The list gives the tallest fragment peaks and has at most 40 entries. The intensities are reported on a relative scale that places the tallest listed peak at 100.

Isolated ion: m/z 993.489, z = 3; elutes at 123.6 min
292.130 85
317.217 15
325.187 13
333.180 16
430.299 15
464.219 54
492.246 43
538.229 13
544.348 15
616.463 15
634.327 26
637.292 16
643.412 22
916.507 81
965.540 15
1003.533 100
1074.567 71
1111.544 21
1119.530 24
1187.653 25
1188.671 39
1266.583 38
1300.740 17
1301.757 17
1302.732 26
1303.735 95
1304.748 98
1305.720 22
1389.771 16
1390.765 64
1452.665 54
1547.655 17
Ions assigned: 317.217 [y3] | 430.299 [y4] | 544.348 [y5] | 643.412 [y6] | 916.507 [y9] | 1003.533 [y10] | 1074.567 [y11] | 1187.653 [y12] | 1300.740 [y13] | 292.130 [b3] | 492.246 [b5] | 637.292 [b6-18]
Peptide: GAYVTYETDSDFNTILLASGSEVNLAVK isolated at M+1
Match probability: 0.90
Modifications: none
Formula: C132H205N31O47
Calculated monoisotopic mass: 2976.4604 Da
Matched intensity: 42%
Cleavages seen: 11 of 27
Observed mass: 2977.445 Da (M+1 peak)
Stretches of unproven order: G1-Y3, V4-T5, Y6-I15, G20-E22, A26-K28

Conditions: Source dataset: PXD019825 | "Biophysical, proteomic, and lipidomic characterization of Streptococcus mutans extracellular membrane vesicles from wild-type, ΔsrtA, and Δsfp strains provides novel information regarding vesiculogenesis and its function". Sample species: Streptococcus mutans serotype C. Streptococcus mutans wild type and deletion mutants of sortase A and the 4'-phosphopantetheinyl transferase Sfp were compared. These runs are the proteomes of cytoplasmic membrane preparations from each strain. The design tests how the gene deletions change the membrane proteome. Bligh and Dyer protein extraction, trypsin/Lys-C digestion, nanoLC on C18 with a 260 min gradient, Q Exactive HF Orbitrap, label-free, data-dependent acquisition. Sample conditions: material: cytoplasmic membrane; medium: Terleckyj defined medium; genotype: srtA deletion. Digestion enzyme: trypsin. Mass spectrometer used: Q Exactive HF.